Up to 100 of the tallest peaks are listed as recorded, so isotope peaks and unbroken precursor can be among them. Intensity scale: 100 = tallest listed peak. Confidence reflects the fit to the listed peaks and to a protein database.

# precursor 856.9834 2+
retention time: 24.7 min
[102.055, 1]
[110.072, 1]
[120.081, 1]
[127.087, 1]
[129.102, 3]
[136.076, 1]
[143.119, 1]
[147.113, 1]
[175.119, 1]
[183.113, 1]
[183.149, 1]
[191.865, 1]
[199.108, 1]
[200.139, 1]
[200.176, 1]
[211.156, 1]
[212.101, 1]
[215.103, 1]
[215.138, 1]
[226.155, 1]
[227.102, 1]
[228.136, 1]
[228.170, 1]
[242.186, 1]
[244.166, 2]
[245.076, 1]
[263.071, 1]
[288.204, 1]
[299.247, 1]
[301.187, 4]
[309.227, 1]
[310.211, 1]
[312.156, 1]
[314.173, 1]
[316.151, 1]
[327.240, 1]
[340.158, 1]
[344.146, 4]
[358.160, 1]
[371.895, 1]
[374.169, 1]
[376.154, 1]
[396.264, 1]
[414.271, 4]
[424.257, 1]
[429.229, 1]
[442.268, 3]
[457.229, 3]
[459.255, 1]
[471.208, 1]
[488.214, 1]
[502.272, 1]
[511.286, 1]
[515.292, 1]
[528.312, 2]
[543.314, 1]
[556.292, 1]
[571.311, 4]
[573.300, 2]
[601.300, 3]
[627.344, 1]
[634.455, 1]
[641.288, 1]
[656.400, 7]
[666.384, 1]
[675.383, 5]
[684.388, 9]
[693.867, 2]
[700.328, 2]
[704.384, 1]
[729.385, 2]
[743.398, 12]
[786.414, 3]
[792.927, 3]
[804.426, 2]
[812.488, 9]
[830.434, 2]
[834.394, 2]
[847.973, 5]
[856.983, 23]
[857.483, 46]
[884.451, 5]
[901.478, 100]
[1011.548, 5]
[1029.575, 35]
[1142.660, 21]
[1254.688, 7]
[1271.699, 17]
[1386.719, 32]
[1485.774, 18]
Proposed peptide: KVVDELKPEFNLGPK, confident
Chemical formula: C79H129N19O23
Precursor error: +0.8 ppm
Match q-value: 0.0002
Precursor neutral mass: 1711.952 Da
Stretches of unproven order: none
Ions assigned: 102.055: Imm-E | 120.081: Imm-F | 129.102: y1-H2O | 147.113: y1 | 199.108: int PE-CO | 200.139: int NL-CO | 200.176: a2 | 215.103: int VD | 226.155: y2-H2O | 227.102: int PE | 228.136: int NL | 228.170: b2 | 242.186: int LK | 244.166: y2 | 245.076: int DE | 299.247: a3 | 301.187: y3 | 309.227: b3-H2O | 310.211: b3-NH3 | 314.173: int VVD | 327.240: b3 | 344.146: int VDE | 358.160: int DEL | 374.169: int PEF | 396.264: y4-H2O | 414.271: y4 | 424.257: b4-H2O | 442.268: b4 | 457.229: int VDEL | 488.214: int PEFN | 511.286: y5-NH3 | 515.292: y9^2 | 528.312: y5 | 543.314: a5 | 571.311: b5 | 601.300: int PEFNL | 627.344: y11-H2O^2 | 656.400: a6 | 666.384: b6-H2O | 675.383: y6 | 684.388: b6 | 693.867: y12^2 | 743.398: y13^2 | 786.414: y7-H2O | 792.927: y14^2 | 804.426: y7 | 812.488: b7 | 847.973: precursor-H2O^2 | 856.983: precursor^2 | 857.483: precursor^2 M+1 | 884.451: y8-NH3 | 901.478: y8 | 1029.575: y9 | 1142.660: y10 | 1271.699: y11 | 1386.719: y12

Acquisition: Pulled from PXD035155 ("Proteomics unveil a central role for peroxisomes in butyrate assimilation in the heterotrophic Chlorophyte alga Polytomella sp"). The specimen is from Polytomella sp. SAG 198.80. Conditions of this sample: strain: SAG 198.80; material: cells; medium: HBP medium with butyrate (1 gC/L); time: exponential growth phase. The proteins underwent trypsin digestion. Tandem mass spectra were obtained on Q Exactive HF.